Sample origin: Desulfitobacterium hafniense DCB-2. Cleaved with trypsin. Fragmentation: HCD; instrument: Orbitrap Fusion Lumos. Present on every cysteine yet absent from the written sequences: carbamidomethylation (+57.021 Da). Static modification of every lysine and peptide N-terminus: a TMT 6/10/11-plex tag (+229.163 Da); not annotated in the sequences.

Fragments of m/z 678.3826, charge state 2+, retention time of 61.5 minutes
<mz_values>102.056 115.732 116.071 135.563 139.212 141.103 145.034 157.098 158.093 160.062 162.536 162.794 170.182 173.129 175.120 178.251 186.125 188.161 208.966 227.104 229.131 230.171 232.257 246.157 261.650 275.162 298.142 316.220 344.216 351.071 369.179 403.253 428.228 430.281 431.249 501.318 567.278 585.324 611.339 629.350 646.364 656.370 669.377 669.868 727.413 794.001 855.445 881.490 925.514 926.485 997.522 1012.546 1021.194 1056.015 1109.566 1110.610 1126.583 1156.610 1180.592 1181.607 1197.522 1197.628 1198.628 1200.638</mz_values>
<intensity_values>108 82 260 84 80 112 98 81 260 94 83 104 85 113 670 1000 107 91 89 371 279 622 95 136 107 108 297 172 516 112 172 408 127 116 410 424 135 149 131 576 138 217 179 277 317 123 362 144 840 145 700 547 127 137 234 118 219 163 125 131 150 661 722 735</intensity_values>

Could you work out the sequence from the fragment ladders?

Since the precursor at m/z 678.3826 has charge 2+, its neutral mass is 1354.751 Da.

Beginning at water plus a proton (19.018), read the y ions from the C-terminus:
y1 175.120: +156.102 = R
y2 246.157: +71.037 = A
y4 430.281: +184.124 = a gap consistent with A + L/I
y5 501.318: +71.037 = A
y7 727.413: +226.095 = a gap consistent with E + P
y9 925.514: +198.101 = a gap consistent with P + T
y10 1012.546: +87.032 = S
Last y -> MH+ (whole peptide): 343.21 = N with the terminal +229.16

From the N-terminus, the b series, with one proton (1.007) as its origin:
b1 344.216: +343.209 = N with the terminal +229.16
b2 431.249: +87.033 = S
b4 629.350: +198.101 = a gap consistent with P + T
b6 855.445: +226.095 = a gap consistent with E + P
b7 926.485: +71.040 = A
b8 997.522: +71.037 = A
b9 1110.610: +113.088 = L/I
(MH+ - H2O) less the final b ion: 227.14 = a gap consistent with A + R, or L/I + N, or Q + V

That gives NS{198.101}{226.095}AALAR; these steps do not settle the rest. L is written for L/I.

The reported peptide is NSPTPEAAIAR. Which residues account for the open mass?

198.101 Da is PT, whose residues add up to 198.100.
226.095 Da is PE, whose residues add up to 226.095.
The peptide's calculated mass is 1354.741 Da.

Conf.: near certain, 99%
Peak labels:
102.06,imm. E
158.09,y1-NH3
175.12,y1
227.10,internal-PE
229.13,y2-NH3
230.17,cleaved tag
246.16,y2
298.14,internal-PEA
316.22,a1
344.22,b1
369.18,internal-PEAA
403.25,a2
430.28,y4
431.25,b2
501.32,y5
567.28,internal-PTPEAA
611.34,b4-H2O
629.35,b4
669.38,prec-H2O 2+
669.87,prec-NH3 2+
727.41,y7
855.45,b6
925.51,y9
926.49,b7
997.52,b8
1012.55,y10
1110.61,b9